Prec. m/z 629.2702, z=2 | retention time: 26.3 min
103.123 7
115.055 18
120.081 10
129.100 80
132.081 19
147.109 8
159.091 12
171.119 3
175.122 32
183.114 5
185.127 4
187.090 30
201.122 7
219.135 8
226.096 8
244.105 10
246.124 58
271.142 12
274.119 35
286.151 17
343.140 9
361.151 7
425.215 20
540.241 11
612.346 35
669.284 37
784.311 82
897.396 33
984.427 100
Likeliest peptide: SWSLN(deam)EDSYR, probability 99%
PTMs: deamidation on N5 | Molecular formula: C54H76N14O21 | Calculated mass: 1256.5309 Da | Precursor mass error: -4.1 ppm | Bonds covered: 7 of 9 | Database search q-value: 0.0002 | Precursor neutral mass: 1256.526 Da | Residues whose order the peaks leave open: S1-W2, S8-Y9
Identified fragments:
159.09  W immonium
175.12  y(1)
183.11  int. SL-18
201.12  int. SL
246.12  a(2)
274.12  b(2)
343.14  b(3)-18
361.15  b(3)
425.22  y(3)
540.24  y(4)
669.28  y(5)
784.31  y(6)
897.40  y(7)
984.43  y(8)

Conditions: The proteins had been digested by trypsin.